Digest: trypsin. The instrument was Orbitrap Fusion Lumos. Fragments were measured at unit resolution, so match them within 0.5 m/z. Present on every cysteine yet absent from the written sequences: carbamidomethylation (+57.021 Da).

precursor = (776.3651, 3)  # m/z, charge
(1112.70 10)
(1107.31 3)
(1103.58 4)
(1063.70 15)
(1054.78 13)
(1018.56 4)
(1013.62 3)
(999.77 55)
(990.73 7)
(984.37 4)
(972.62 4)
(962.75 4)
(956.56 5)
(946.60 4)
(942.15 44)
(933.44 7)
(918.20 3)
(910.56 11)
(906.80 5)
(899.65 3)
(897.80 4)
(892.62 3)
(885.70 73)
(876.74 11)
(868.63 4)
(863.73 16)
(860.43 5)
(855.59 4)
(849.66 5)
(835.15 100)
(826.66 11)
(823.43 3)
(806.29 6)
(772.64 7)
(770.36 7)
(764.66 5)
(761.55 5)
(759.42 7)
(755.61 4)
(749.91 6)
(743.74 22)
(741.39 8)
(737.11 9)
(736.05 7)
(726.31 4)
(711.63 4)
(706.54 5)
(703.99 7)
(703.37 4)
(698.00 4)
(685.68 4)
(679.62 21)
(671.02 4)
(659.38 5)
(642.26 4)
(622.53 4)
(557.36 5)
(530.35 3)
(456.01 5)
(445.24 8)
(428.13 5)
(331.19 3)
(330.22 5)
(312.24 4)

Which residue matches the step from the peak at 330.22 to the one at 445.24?
Observed 115.02, residue mass 115.03, matched to aspartate (D).

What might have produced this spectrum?
NSQDITPVDNSMDSNIHQRR
Chance of being right: 99%
Lower-ranked matches: none

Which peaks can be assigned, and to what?
835.15	y14++
885.70	y15++
999.77	y17++
942.15	y16++
743.74	b14-H2O++
679.62	y11++
1063.70	y18++
1054.78	y18-H2O++
876.74	y15-H2O++ or y15-NH3++
910.56	y7
737.11	y12++
445.24	b4
330.22	b3
659.38	b6
823.43	y6

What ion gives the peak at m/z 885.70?
The peak at m/z 885.70 is the ion y15++, which here means the last 15 residues (TPVDNSMDSNIHQRR), charge 2+.

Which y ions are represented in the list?
y6, y7, y11, y12, y14, y15, y16, y17 and y18.

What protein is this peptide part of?
Neogenin isoform X1 (NEO1, A0A6J0UFA0), residues 1219 to 1238.

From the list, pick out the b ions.
b3, b4 and b6.